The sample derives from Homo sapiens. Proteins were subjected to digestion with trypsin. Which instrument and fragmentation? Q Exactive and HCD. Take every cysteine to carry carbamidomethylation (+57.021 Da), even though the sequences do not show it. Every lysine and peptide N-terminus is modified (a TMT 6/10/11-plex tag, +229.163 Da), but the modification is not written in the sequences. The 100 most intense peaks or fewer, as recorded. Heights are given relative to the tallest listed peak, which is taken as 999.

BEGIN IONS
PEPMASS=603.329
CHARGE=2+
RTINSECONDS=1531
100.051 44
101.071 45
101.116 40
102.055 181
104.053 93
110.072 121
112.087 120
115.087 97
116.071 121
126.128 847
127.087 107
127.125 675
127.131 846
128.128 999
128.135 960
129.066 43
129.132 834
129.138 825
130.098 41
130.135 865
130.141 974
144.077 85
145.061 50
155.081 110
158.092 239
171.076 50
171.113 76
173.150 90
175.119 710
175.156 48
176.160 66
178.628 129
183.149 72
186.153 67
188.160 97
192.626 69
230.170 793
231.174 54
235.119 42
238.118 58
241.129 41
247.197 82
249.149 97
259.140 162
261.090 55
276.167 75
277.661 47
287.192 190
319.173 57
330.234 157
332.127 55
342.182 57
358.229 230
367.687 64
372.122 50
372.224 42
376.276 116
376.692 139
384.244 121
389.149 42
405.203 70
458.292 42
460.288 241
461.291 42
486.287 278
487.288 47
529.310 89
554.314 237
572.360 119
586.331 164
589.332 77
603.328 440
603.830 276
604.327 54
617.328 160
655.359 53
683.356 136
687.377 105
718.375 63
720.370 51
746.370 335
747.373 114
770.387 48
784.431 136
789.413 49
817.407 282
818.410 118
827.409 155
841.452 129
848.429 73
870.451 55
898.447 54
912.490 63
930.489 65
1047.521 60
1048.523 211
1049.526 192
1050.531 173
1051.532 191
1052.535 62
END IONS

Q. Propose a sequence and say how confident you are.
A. QQMEALTR
Conf.: 99%

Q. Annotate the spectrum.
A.
  101.071 immonium Q
  102.055 immonium E
  104.053 immonium M
  112.087 immonium R-17
  126.128 reporter ion
  127.125 reporter ion
  127.131 reporter ion
  128.128 reporter ion
  128.135 reporter ion
  129.132 reporter ion
  129.138 reporter ion
  130.135 reporter ion
  130.141 reporter ion
  158.092 y(1)-17
  175.119 y(1)
  230.170 tag ion
  231.174 tag ion+i
  259.140 y(2)-17
  276.167 y(2)
  330.234 a(1)
  332.127 int(MEA)
  358.229 b(1)
  372.224 y(3)-17
  389.149 int(QME)
  458.292 a(2)
  460.288 y(4)
  461.291 y(4)+i
  486.287 b(2)
  487.288 b(2)+i
  589.332 y(5)
  603.328 precursor^2
  603.830 precursor^2+i
  604.327 precursor^2+2i
  617.328 b(3)
  718.375 a(4)
  720.370 y(6)
  746.370 b(4)
  747.373 b(4)+i
  789.413 a(5)
  817.407 b(5)
  818.410 b(5)+i
  848.429 y(7)
  930.489 b(6)

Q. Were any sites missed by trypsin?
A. Zero missed sites.

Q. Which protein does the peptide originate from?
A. C-type lectin domain family 11 member A (CLEC11A, Q9Y240), residues 218 to 225.

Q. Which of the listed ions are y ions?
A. y1, y2, y4, y5, y6 and y7.

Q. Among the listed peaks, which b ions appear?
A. b1, b2, b3, b4, b5 and b6.